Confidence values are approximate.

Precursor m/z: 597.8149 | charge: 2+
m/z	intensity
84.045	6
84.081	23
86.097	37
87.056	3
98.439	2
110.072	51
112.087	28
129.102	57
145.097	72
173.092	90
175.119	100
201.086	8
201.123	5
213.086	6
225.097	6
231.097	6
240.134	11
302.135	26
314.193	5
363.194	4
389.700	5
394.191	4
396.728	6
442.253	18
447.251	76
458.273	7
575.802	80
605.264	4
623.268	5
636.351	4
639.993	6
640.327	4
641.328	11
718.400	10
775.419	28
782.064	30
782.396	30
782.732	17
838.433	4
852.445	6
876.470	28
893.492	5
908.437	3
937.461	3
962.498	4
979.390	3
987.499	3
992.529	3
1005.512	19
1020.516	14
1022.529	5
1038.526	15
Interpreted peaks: 175.119: y1, 396.728: y6²⁺, 893.492: y7, 447.251: y7²⁺, 173.092: b2, 302.135: b3, 623.268: b6, 1020.516: b9, 314.193: y2-NH3, 442.253: y3-NH3, 718.400: y5-NH3, 775.419: y6-NH3, 876.470: y7-NH3, 1005.512: y8-NH3, 145.097: a2, 201.086: internal-AE, 213.086: internal-ET-H2O, 231.097: internal-ET, 84.045: immonium E-H2O, 86.097: immonium L/I, 112.087: immonium R-NH3
ID: TAETGYIQRR
P(correct): 0.99
Modified residues: none
Formula: C50H83N17O17
Precursor mass error: -0.0 ppm
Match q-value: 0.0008
Protein match: DNA-directed RNA polymerase II subunit RPB1 (Polr2a, P08775)
Species: Mus musculus
Precursor neutral mass: 1193.615 Da

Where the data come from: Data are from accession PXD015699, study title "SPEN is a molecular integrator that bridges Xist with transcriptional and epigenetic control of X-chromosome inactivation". organism=Mus musculus. The sample: material: nuclear extract; extract: GFP-trap immunoprecipitate. The peptides come from proteins digested with trypsin. The spectra come from Q Exactive HF-X, and fragmentation was by HCD.